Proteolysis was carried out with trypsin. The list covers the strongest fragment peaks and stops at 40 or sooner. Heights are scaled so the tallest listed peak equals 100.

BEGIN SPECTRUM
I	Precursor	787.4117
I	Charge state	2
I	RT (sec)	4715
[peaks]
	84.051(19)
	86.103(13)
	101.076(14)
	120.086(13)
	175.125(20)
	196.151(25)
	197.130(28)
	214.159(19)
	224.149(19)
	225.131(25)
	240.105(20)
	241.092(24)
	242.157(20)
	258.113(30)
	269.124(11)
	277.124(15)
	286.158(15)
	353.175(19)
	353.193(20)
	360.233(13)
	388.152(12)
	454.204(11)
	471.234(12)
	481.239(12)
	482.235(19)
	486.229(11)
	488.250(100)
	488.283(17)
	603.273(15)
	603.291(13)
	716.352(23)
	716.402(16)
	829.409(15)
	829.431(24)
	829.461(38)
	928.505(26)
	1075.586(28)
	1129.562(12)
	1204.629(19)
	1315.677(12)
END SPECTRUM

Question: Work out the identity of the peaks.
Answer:
175.125: y1+
488.250: y4+
603.291: y5+
716.352: y6+
829.461: y7+
928.505: y8+
1075.586: y9+
1204.629: y10+
242.157: b2+
286.158: y2-NH3+
471.234: y4-NH3+
1315.677: y11-NH3+
225.131: b2-NH3+
353.175: b3-NH3+
481.239: b4-H2O+
482.235: b4-NH3+
214.159: a2+
258.113: internal-QE
360.233: internal-FVI

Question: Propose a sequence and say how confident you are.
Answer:
  QLQEFVIIDGQQR, probability 0.99

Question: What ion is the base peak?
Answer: Peak m/z 488.250 -> y4+: the last 4 residues (GQQR), charge 1+.

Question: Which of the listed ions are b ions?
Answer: b2.

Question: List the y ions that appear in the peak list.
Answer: y1, y4, y5, y6, y7, y8, y9 and y10.

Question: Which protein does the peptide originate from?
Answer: RloF (AA973_03460, A0A1A9H8I8, Helicobacter pylori), residues 72 to 84; the same sequence is also encoded elsewhere (other genes: 20).